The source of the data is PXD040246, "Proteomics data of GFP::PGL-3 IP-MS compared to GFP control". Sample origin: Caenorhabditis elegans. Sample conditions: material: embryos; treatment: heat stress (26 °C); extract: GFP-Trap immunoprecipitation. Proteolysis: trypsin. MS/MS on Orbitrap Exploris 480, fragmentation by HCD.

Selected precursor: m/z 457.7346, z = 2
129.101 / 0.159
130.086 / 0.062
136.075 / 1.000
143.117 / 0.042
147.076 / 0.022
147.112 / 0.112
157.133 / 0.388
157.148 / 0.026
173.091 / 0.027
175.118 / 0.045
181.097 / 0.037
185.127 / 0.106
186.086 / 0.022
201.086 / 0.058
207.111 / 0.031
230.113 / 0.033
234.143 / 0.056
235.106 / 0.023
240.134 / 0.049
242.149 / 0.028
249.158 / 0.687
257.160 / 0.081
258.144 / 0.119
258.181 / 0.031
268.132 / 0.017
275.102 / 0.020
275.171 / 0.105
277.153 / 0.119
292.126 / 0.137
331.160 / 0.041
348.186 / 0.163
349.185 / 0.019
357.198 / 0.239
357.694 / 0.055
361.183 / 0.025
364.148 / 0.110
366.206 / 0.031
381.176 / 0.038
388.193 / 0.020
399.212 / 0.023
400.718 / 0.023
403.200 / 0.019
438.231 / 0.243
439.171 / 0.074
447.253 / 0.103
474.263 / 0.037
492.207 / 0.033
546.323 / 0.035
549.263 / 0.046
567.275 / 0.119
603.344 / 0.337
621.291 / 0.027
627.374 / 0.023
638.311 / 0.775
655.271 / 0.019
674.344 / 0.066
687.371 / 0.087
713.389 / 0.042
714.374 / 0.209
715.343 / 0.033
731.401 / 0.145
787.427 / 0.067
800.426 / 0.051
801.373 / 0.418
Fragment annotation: 147.112 (y1+ +K); 275.171 (y2+ +Q); 438.231 (y3+ +Y); 567.275 (y4+ +E); 638.311 (y5+ +A); 801.373 (y6+ +Y); 277.153 (b2+ +LY); 348.186 (b3+ +A); 129.101 (y1-H2O+); 130.086 (y1-NH3+); 257.160 (y2-H2O+); 258.144 (y2-NH3+); 549.263 (y4-H2O+); 621.291 (y5-NH3+); 249.158 (a2+); 173.091 (int. AE-CO); 201.086 (int. AE); 207.111 (int. YA-CO); 235.106 (int. YA); 292.126 (int. YQ); 364.148 (int. YAE); 492.207 (int. AEYQ); 136.075 (immonium Y)
Top candidate: LYAEYQK - 99%
Molecular formula: C43H63N9O13 | Mass error: +0.1 ppm | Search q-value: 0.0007 | Protein's organism: Caenorhabditis elegans | Order not shown by the fragments: none